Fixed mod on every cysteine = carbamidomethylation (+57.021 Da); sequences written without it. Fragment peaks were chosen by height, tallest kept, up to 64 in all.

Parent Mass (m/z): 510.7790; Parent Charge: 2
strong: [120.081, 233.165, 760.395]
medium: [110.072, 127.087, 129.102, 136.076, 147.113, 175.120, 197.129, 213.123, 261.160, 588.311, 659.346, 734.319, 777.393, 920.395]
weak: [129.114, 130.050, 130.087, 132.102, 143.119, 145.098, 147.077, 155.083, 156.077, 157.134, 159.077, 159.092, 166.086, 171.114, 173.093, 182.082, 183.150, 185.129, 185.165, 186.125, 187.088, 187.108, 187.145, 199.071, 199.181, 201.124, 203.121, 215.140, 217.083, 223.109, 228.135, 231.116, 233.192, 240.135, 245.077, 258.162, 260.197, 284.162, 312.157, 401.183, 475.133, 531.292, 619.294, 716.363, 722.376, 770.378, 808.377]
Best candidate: FITAGLQDR - 0.99
Modifications: none; Molecular formula: C45H73N13O14; Error: +3.4 ppm; Bond coverage: 5 of 8; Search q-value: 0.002; Species: Danio rerio; Cleavage: one end was not made by the enzyme; Order not shown by the fragments: F1-I2, L6-D8
Fragment ions: y_1 (175.120); y_4 (531.292); y_5 (588.311); y_6 (659.346); y_7 (760.395); b_2 (261.160); y_3-NH3 (401.183); a_2 (233.165); internal GL-CO (143.119); internal TA-CO (145.098); internal TA-H2O (155.083); internal GL (171.114); internal TA (173.093); internal IT-CO (187.145); internal IT-H2O (197.129); internal IT (215.140); imm F (120.081); imm R (129.114)

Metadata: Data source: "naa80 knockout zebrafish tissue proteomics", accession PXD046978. Organism of origin: Danio rerio. The sample: material: gut; genotype: wild type. The proteins had been digested by trypsin. The peptide ions were fragmented by HCD; the mass spectrometer was Orbitrap Exploris 480.